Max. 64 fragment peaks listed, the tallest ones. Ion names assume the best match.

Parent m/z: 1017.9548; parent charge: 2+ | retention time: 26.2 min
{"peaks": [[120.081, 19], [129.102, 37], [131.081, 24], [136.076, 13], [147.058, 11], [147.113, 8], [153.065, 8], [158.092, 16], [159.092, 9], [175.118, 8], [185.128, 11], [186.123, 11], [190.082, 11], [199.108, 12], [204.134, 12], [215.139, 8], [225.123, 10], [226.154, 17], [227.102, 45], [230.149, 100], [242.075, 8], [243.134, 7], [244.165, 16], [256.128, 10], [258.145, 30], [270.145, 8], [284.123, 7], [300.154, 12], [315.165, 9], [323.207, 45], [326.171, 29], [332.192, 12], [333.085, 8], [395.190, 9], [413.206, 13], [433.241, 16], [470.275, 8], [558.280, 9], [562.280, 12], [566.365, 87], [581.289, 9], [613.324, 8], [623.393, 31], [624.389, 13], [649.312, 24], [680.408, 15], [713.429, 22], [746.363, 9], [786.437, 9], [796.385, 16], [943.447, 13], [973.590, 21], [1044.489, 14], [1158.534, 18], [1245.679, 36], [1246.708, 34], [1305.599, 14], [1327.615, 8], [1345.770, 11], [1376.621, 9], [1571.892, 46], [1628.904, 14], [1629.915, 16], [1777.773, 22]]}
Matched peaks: {"y1 +K": 147.113, "y2 +G": 204.134, "y4 +GA": 332.192, "y5 +T": 433.241, "y6 +E": 562.280, "y7 +S": 649.312, "y8 +F": 796.385, "y9 +F": 943.447, "y10 +T": 1044.489, "y11 +N": 1158.534, "y12 +F": 1305.599, "y13 +A": 1376.621, "y18": 1777.773, "b2 +[+57.0215]-TV": 258.145, "b3 +G": 315.165, "y1-H2O": 129.102, "y2-H2O": 186.123, "a1": 131.081, "a2": 230.149, "imm(F)": 120.081}
Candidates:
  [+57.0215]-TVGGGDDAFNTFFSETGAGK (confidence 45%)
  TVGGGDD[+57.0215]AFNTFFSETGAGK (confidence 10%)
  TVGGGD[+57.0215]DAFNTFFSETGAGK (confidence 10%)
Positional isomers that this scan does not fully resolve.
Precursor neutral mass: 2033.895 Da

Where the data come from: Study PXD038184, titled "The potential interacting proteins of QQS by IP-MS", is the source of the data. Source species: Arabidopsis thaliana. Sample conditions: material: anthers; time: flower stage 12-15; extract: immunoprecipitate. For digestion, trypsin was used. How were the spectra acquired? On LTQ, using HCD.